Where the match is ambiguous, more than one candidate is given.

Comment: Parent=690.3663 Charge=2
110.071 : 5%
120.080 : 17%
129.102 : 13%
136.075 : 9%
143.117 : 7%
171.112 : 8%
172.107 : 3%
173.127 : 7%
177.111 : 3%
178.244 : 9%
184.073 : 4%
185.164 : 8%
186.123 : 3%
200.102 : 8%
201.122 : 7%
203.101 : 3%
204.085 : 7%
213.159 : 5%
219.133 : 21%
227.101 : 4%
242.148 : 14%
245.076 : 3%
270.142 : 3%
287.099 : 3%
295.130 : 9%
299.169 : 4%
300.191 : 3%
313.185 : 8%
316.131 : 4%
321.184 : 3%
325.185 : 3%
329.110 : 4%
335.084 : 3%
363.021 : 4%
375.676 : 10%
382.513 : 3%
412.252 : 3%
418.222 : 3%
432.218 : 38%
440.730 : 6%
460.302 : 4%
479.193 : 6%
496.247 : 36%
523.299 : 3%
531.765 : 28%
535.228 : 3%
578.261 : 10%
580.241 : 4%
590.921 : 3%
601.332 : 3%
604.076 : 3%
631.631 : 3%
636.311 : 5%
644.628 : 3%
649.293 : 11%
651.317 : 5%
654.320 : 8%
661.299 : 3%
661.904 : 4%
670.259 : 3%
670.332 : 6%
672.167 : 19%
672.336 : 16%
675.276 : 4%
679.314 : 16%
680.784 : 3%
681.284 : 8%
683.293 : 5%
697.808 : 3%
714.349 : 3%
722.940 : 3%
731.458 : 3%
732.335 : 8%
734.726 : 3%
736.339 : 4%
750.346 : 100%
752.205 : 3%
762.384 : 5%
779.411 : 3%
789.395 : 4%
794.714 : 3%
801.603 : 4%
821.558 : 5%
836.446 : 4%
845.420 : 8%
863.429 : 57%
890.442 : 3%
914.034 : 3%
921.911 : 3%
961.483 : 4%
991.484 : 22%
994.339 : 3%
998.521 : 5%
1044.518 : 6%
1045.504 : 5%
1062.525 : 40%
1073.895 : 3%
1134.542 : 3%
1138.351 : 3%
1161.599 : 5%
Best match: TPAM(ox)YVAIQAVLS, probability 98%
Modified residues: oxidation on M4
Calculated monoisotopic mass: 1378.7166 Da
Share of listed intensity explained: 49%
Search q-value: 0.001
Measured neutral mass: 1378.718 Da
Order taken from the database: T1-A3, M4-Y5, L12-S13
Interpreted peaks:
Imm-Y	136.075
a2	171.112
int QA-CO	172.107
int VL-CO	185.164
int QA	200.102
y2-H2O	201.122
int VL	213.159
y2	219.133
a3	242.148
b3	270.142
int QAV	299.169
y3-H2O	300.191
int AIQ	313.185
int PAM(ox)	316.131
int VAIQ	412.252
int PAM(ox)Y	479.193
int PAM(ox)YV	578.261
b5	580.241
a6	651.317
b6-H2O	661.299
b6	679.314
b7-H2O	732.335
b7	750.346
b8-H2O	845.420
b8	863.429
b9	991.484
b10-CH4SO	998.521
b10-H2O	1044.518
b10-NH3	1045.504
b10	1062.525
b11	1161.599

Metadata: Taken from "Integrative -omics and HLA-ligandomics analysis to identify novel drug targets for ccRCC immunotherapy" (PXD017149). Taxon: Homo sapiens. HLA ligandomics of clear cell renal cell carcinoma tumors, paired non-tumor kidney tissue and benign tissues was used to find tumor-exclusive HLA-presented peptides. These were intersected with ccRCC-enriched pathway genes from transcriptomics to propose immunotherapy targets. Sample conditions: material: tumor tissue; clinical group: clear cell renal cell carcinoma; extract: HLA class II peptides (Tü39 and L243 immunoprecipitation). The peptides were analyzed without enzymatic digestion. MS/MS on LTQ Orbitrap, fragmentation by HCD.